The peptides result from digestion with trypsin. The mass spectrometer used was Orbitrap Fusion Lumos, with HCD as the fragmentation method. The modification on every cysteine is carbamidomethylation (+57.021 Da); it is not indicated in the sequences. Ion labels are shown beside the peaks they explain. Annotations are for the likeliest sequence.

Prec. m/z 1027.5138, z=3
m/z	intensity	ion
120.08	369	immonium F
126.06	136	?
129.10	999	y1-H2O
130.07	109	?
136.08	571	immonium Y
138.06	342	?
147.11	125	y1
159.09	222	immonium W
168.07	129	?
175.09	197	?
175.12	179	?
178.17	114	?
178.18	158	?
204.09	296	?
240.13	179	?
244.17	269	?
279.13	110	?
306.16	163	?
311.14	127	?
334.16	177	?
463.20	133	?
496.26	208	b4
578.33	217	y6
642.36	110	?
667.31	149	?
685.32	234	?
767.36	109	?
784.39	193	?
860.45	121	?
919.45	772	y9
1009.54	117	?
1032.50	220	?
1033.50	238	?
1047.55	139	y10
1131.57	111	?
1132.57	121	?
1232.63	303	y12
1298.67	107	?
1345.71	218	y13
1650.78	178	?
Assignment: GYKFLNTNGDWYYILGQKPEDGGGFLK 90%
PTMs: none
Calculated mass: 3079.5080 Da
Mass error: +3.8 ppm
Explained intensity: 46%
Measured neutral mass: 3079.520 Da
Likely co-fragmented peptide: FWEVISDEHGIDPSGNYVGDSDLQLER (3+, m/z 1026.48): y1 175.12, b2 334.16, b3 463.20, y7 860.45, y9 1032.50, y10 1131.57